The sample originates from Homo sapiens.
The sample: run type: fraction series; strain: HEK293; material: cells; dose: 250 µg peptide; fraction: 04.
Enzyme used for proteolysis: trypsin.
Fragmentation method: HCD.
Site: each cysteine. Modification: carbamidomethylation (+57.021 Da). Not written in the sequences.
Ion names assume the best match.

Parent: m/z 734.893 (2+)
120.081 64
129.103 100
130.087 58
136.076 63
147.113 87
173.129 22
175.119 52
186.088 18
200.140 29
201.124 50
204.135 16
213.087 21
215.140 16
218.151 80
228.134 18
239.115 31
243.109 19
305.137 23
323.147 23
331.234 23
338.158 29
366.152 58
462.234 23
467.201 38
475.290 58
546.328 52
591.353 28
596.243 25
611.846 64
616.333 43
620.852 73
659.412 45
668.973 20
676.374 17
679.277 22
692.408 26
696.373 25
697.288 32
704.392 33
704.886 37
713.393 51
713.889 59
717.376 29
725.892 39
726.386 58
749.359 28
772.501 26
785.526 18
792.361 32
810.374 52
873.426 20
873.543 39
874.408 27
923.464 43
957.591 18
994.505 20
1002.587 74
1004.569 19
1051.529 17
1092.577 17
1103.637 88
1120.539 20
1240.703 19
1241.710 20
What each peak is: y1 at 147.113 | y2 at 218.151 | y3 at 331.234 | y5 at 475.290 | y6 at 546.328 | y7 at 659.412 | y8 at 772.501 | y9 at 873.543 | y10 at 1002.587 | y11 at 1103.637 | y12 at 1240.703 | y12++ at 620.852 | b3 at 366.152 | b4 at 467.201 | b5 at 596.243 | b6 at 697.288 | b7 at 810.374 | b8 at 923.464 | b8++ at 462.234 | b9 at 994.505 | b10 at 1051.529 | y1-H2O at 129.103 | y1-NH3 at 130.087 | y2-H2O at 200.140 | y2-NH3 at 201.124 | y12-H2O++ at 611.846 | y13-NH3++ at 676.374 | b6-H2O at 679.277 | b7-H2O at 792.361 | b11-H2O at 1120.539 | a3 at 338.158 | p-H2O++ at 725.892 | p-NH3++ at 726.386 | internal TL at 215.140 | internal HT at 239.115 | y12 13C at 1241.710
Likeliest peptide: (carb)-GQHTETLLAGSLAK
ID confidence: 0.99
Also possible: -
PTMs: carbamylation on the N-terminus
Chemical formula: C62H105N19O22
Calculated mass: 1467.7682 Da
Share of listed intensity explained: 65%
Bond coverage: 12 of 13
Precursor neutral mass: 1467.771 Da